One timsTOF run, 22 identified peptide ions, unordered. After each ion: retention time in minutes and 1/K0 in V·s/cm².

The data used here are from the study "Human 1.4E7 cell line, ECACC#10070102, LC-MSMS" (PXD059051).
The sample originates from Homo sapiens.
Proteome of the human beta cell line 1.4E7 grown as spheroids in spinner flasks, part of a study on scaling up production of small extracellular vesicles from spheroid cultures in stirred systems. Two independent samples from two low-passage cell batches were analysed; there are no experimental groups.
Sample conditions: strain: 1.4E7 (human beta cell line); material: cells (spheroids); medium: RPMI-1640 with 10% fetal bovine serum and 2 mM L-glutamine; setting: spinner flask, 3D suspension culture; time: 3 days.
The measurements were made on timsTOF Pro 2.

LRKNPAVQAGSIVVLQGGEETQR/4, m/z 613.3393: 21.8 min, 1/K0 0.915
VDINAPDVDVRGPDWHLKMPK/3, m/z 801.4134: 30.6 min, 1/K0 0.959
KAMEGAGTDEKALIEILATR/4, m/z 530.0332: 35.8 min, 1/K0 0.807
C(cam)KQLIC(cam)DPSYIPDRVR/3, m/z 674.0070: 22.1 min, 1/K0 0.887
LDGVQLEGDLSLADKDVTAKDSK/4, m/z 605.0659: 25.6 min, 1/K0 0.861
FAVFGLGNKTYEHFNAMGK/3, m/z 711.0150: 32.0 min, 1/K0 0.954
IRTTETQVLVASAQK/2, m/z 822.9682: 17.2 min, 1/K0 1.059
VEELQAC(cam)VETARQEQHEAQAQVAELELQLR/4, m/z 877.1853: 36.9 min, 1/K0 1.052
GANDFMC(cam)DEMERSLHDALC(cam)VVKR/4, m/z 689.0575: 38.3 min, 1/K0 0.861
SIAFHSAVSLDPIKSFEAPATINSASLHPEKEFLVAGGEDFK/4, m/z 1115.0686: 37.2 min, 1/K0 1.211
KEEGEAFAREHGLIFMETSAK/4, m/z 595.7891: 27.2 min, 1/K0 0.818
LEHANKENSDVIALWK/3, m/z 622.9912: 25.0 min, 1/K0 0.877
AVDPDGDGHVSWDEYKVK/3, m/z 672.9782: 20.7 min, 1/K0 0.904
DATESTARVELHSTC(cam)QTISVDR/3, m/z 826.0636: 19.4 min, 1/K0 0.935
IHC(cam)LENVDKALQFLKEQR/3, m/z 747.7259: 33.5 min, 1/K0 0.973
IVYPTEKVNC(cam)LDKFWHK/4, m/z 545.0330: 29.2 min, 1/K0 0.776
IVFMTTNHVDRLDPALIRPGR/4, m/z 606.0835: 30.6 min, 1/K0 0.913
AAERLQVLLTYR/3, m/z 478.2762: 30.2 min, 1/K0 0.781
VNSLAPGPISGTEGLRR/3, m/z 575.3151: 21.2 min, 1/K0 0.914
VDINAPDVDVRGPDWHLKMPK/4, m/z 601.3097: 30.6 min, 1/K0 0.846
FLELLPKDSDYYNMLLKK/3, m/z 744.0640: 37.5 min, 1/K0 0.964
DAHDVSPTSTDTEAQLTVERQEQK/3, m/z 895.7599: 17.4 min, 1/K0 1.061